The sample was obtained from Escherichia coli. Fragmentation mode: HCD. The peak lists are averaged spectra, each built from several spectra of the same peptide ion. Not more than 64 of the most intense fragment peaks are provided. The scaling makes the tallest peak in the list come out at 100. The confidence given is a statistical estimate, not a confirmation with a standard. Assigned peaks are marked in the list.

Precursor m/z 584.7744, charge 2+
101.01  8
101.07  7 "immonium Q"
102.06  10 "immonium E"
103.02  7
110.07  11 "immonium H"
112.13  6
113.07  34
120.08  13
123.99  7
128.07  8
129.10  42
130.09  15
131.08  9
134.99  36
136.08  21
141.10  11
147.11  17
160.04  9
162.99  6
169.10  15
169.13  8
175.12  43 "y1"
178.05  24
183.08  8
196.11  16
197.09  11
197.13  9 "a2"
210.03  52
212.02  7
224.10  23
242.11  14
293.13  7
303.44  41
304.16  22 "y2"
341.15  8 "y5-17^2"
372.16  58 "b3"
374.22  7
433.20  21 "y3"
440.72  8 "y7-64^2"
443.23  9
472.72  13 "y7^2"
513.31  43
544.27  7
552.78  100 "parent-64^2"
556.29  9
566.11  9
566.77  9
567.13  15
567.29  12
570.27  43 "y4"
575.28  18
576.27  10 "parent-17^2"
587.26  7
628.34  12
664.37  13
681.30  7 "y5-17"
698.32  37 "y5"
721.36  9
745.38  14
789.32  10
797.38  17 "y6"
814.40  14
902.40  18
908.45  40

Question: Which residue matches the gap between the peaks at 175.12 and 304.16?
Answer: With a residue mass of 129.04, glutamate (E) matches the gap of 129.04.

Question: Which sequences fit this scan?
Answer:
1. E[Glu->pyro-Glu]LM[Oxidation]VQHEER	99%

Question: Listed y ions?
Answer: y1, y2, y3, y4, y5, y6 and y7.

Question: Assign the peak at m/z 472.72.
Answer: m/z 472.72 = y7^2; the last 7 residues (MVQHEER), charge 2+.

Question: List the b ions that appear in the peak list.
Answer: b3.